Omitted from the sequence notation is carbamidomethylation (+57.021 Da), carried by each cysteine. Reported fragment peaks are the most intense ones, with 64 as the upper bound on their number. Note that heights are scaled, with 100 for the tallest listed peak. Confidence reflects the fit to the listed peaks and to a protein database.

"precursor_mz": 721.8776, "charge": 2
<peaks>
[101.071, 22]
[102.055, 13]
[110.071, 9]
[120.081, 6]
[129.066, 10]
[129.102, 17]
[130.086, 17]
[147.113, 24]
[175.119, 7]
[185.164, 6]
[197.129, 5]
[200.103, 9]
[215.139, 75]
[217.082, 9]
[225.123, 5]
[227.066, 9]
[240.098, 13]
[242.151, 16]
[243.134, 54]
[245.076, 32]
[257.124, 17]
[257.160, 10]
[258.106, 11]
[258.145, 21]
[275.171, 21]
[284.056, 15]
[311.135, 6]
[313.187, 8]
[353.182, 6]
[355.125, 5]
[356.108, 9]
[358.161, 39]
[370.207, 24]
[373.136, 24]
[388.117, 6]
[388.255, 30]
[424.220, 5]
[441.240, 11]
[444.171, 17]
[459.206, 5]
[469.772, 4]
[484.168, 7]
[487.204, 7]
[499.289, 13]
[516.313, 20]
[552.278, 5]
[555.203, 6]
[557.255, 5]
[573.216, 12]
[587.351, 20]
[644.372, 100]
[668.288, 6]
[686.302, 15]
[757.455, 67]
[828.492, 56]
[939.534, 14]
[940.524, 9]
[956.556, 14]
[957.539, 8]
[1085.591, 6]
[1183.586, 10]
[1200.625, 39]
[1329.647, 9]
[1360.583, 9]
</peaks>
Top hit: IEDEQALGAQLQK (0.99)
PTMs: none | Calculated mass: 1441.7413 Da | Precursor error: -0.4 ppm | Neutral mass: 1441.741 Da
Peak annotations:
imm Q 101.071
imm E 102.055
int GA 129.066
y1-H2O 129.102
y1-NH3 130.086
y1 147.113
int QA 200.103
a2 215.139
int ED-CO 217.082
b2-H2O 225.123
int ED-H2O 227.066
int EQ-H2O 240.098
int QL 242.151
b2 243.134
int ED 245.076
int GAQ 257.124
y2-H2O 257.160
int EQ 258.106
y2-NH3 258.145
y2 275.171
int QAL 313.187
int DEQ-H2O 355.125
b3 358.161
int QLQ 370.207
int DEQ 373.136
y3 388.255
int DEQA 444.171
a4 459.206
b4 487.204
y4-NH3 499.289
y4 516.313
y5 587.351
y6 644.372
b6-H2O 668.288
b6 686.302
y7 757.455
y8 828.492
y9-NH3 939.534
y9 956.556
y10 1085.591
y11-NH3 1183.586
y11 1200.625

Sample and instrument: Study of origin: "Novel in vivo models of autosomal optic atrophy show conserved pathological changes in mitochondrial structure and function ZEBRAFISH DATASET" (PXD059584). Sample organism: Danio rerio. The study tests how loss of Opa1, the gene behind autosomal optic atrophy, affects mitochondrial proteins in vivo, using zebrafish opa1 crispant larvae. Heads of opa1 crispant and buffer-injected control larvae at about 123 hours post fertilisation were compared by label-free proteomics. Sample conditions: material: larval heads. Enzymatic digestion was performed using trypsin. The mass spectrometer was Q Exactive. The software merged each recognised isotope cluster into one peak at charge 1.